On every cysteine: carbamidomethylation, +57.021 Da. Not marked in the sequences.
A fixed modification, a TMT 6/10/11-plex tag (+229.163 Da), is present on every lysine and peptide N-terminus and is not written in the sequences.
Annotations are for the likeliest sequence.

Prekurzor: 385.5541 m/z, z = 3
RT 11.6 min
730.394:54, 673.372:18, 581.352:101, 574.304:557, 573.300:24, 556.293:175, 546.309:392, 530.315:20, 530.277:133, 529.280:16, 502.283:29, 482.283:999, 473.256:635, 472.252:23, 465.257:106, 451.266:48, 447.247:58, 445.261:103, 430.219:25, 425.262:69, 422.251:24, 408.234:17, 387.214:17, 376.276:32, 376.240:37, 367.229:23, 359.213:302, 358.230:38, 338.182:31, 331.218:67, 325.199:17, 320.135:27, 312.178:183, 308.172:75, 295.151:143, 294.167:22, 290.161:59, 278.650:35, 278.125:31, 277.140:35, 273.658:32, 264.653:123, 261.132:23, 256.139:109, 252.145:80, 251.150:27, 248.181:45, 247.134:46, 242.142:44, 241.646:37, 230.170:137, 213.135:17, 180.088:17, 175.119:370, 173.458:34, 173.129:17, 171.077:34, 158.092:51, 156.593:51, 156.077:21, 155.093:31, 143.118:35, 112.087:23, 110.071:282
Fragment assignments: 175.119 -> y1; 312.178 -> y2; 156.593 -> y2^2; 425.262 -> y3; 213.135 -> y3^2; 482.283 -> y4; 241.646 -> y4^2; 581.352 -> y5; 359.213 -> b1; 473.256 -> b2; 574.304 -> b3; 673.372 -> b4; 730.394 -> b5; 158.092 -> y1-NH3; 294.167 -> y2-H2O; 295.151 -> y2-NH3; 408.234 -> y3-NH3; 465.257 -> y4-NH3; 556.293 -> b3-H2O; 331.218 -> a1; 445.261 -> a2; 546.309 -> a3; 251.150 -> int(LH); 308.172 -> int(GLH); 110.071 -> imm H; 112.087 -> imm R-NH3; 230.170 -> cleaved tag
Suggested sequence: ENTVGLHR
Certainty: secure, 99%
Elemental formula: C46[13C]4H84N15[15N]O15
Precursor mass error: -0.2 ppm
Explained intensity: 77%
Bond coverage: 7 of 7
Protein's organism: Homo sapiens
Neutral mass: 1153.640 Da
Order taken from the database: none

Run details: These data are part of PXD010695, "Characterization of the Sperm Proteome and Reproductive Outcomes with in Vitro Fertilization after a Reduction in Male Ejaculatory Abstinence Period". Sample from Homo sapiens. Sample conditions: material: sperm from semen; clinical group: normal. Peptides were produced with trypsin as the protease. Fragmentation was carried out by HCD, with Orbitrap Fusion as the instrument.